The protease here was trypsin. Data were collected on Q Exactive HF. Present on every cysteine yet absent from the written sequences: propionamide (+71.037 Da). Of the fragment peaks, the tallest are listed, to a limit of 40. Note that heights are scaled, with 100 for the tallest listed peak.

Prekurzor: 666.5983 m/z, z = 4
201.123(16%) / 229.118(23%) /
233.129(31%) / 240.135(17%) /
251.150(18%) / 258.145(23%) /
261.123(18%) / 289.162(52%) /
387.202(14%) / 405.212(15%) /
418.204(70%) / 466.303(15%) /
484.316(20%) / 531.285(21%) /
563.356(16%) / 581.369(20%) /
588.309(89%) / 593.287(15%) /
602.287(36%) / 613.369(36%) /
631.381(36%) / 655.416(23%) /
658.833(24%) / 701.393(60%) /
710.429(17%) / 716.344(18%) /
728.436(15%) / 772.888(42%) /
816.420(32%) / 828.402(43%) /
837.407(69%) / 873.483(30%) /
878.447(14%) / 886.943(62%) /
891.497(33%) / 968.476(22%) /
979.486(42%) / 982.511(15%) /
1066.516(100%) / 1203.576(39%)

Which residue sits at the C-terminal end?
Arginine [R].

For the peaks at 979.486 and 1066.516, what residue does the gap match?
Taking the difference yields 87.030, in agreement with serine (S), residue mass 87.032.

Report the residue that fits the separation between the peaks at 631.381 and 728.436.
Gap of 97.055 observed, consistent with residue mass 97.053 for proline (P).

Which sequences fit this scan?
EKLIFPYVELDLHSYDLGIENR, probability 99%

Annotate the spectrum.
y2 = 289.16, y3 = 418.20, y4 = 531.29, y5 = 588.31, y6 = 701.39, y7 = 816.42, y8 = 979.49, y9 = 1066.52, y10 = 1203.58, y10^2 = 602.29, y11^2 = 658.83, y12^2 = 716.34, y13^2 = 772.89, y14^2 = 837.41, y15^2 = 886.94, y16^2 = 968.48, b2 = 258.15, b4 = 484.32, b5 = 631.38, b6 = 728.44, b7 = 891.50, y10-18^2 = 593.29, y14-18^2 = 828.40, b2-18 = 240.14, b4-18 = 466.30, b5-18 = 613.37, b6-18 = 710.43, b7-18 = 873.48, VE-28 internal = 201.12, VE internal = 229.12, PY-28 internal = 233.13, LH internal = 251.15, PY internal = 261.12